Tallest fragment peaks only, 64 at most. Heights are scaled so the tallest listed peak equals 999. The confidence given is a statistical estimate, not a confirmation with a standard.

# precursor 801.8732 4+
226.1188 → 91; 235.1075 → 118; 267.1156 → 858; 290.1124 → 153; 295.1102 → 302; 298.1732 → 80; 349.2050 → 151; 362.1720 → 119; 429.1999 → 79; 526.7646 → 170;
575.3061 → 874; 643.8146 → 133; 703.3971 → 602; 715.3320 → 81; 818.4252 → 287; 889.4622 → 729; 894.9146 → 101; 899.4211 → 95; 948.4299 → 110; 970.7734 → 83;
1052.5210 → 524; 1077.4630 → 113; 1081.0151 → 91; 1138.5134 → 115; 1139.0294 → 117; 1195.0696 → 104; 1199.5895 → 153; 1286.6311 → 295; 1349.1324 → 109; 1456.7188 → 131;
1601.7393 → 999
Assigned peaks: 349.2050 [y3 +TTK] | 575.3061 [y5 +PE] | 703.3971 [y6 +K] | 818.4252 [y7 +D] | 889.4622 [y8 +A] | 1052.5210 [y9 +Y] | 526.7646 [y9++] | 1199.5895 [y10 +F] | 1286.6311 [y11 +S] | 643.8146 [y11++] | 1456.7188 [y13 +GL] | 894.9146 [y15++ +NW(+31.99)] | 1081.0151 [y18++ +DEK] | 1138.5134 [y19++ +D] | 1195.0696 [y20++ +L] | 899.4211 [y23+++ +GSY] | 948.4299 [y24+++ +F] | 362.1720 [b3 +TLM(+15.99)] | 298.1732 [b3-CH4SO] | 235.1075 [int SF] | 267.1156 [int M(+15.99)F-CO] | 295.1102 [int M(+15.99)F] | 429.1999 [int PETT]
Candidate: TLM(+15.99)FGSYLDDEKNW(+31.99)GLSFYADKPETTK [probable]
Error: -0.3 ppm; Matched intensity: 78%; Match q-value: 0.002; Protein: Alpha-1-acid glycoprotein 2 (ORM2, P19652); Species: Homo sapiens

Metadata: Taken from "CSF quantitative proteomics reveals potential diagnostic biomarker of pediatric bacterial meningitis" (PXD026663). The sample originates from Homo sapiens. Label-free proteomics of cerebrospinal fluid from children with bacterial meningitis, viral meningitis and non-infected hospital controls. The aim is to find proteins that distinguish bacterial meningitis from the other groups as diagnostic biomarkers. Conditions of this sample: material: cerebrospinal fluid. Protease for the digest: trypsin. Acquisition instrument: Q Exactive. Multiply charged fragments may be listed at their singly charged m/z, since the data were charge-deconvoluted.